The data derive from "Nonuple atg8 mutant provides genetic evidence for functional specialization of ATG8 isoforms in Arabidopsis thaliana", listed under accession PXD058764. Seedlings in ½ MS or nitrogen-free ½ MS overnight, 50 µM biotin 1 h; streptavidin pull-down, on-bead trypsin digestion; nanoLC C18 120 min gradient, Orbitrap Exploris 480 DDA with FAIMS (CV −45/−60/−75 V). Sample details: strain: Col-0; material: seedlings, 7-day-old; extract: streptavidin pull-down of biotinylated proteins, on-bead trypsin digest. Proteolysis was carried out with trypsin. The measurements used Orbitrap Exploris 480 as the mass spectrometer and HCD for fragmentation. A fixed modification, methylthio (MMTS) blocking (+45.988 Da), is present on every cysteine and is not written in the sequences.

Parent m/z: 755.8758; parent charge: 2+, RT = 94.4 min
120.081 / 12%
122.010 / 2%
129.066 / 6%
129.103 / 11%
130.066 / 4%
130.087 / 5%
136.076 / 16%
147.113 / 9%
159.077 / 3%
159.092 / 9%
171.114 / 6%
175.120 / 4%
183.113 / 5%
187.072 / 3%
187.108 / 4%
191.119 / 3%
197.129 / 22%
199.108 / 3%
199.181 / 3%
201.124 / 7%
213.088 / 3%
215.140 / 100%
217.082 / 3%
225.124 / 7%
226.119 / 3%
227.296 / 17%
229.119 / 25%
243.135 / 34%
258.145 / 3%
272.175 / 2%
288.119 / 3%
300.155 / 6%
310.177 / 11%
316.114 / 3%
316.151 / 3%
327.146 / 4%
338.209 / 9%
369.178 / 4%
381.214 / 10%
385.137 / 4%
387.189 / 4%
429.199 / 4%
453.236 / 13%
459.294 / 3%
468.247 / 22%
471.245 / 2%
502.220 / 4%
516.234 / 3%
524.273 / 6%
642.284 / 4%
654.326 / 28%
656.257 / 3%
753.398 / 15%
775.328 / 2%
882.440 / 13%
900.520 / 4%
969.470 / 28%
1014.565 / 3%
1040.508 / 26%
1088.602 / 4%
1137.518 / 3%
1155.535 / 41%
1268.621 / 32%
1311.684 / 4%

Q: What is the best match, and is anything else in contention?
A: EILDASEVWSAYK - high

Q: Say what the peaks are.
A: 129.103 [y1-H2O] | 130.087 [y1-NH3] | 136.076 [imm(Y)] | 147.113 [y1] | 159.077 [internal AS] | 159.092 [imm(W)] | 187.072 [internal DA] | 201.124 [internal LD-CO] | 215.140 [a2] | 217.082 [internal SE] | 225.124 [b2-H2O] | 229.119 [internal LD] | 243.135 [b2] | 288.119 [internal ASE] | 300.155 [internal LDA] | 310.177 [y2] | 316.151 [internal SEV] | 338.209 [b3-H2O] | 381.214 [y3] | 387.189 [internal LDAS] | 453.236 [b4-H2O] | 468.247 [y4] | 471.245 [b4] | 524.273 [b5-H2O] | 654.326 [y5] | 753.398 [y6] | 882.440 [y7] | 969.470 [y8] | 1040.508 [y9] | 1137.518 [y10-H2O] | 1155.535 [y10] | 1268.621 [y11]

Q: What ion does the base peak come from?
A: m/z: 215.140 | Ion: a2 | Description: the first 2 residues (EI), charge 1+, minus CO

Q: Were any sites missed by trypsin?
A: Missed cleavages: none.